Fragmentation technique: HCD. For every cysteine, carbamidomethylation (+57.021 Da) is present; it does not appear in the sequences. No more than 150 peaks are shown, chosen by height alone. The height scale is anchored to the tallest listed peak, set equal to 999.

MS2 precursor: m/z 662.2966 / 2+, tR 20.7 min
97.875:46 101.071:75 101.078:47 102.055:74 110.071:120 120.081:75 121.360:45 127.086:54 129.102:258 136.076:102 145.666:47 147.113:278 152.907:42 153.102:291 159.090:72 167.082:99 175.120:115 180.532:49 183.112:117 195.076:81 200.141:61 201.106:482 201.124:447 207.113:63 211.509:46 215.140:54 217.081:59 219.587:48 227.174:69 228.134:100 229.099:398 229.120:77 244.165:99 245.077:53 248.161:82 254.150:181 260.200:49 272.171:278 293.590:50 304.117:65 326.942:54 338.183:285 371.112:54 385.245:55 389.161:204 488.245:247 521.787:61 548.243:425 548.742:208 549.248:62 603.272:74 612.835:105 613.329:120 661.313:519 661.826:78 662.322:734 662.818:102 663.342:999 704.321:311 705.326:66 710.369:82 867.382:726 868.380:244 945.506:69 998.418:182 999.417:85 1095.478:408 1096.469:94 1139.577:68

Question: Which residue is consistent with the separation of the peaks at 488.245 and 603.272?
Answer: The spacing of 115.027 matches aspartate (D), whose residue mass is 115.027.

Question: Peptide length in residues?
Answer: 11 amino acid residues.

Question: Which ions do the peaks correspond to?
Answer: 175.12 [y1], 272.17 [y2], 488.25 [y4], 603.27 [y5], 704.32 [y6], 867.38 [y7], 998.42 [y8], 1095.48 [y9], 548.24 [y9 2+], 229.12 [b2], 102.06 [a1], 201.12 [a2], 201.11 [internal PM-CO], 217.08 [internal TD], 229.10 [internal PM], 136.08 [imm(Y)], 548.74 [y9 2+ isotope], 549.25 [y9 2+ 2nd isotope], 705.33 [y6 isotope], 868.38 [y7 isotope], 999.42 [y8 isotope]

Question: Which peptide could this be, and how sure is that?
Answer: EVPMYTDSEPR (prob. 0.99)

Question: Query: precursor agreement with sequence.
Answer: From the calculated m/z, 662.2979, an error of -2.0 ppm follows.

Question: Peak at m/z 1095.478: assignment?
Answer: The signal at m/z 1095.478 corresponds to y9, namely the last 9 residues (PMYTDSEPR), charge 1+.

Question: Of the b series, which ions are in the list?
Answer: b2.

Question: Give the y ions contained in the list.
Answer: y1, y2, y4, y5, y6, y7, y8 and y9.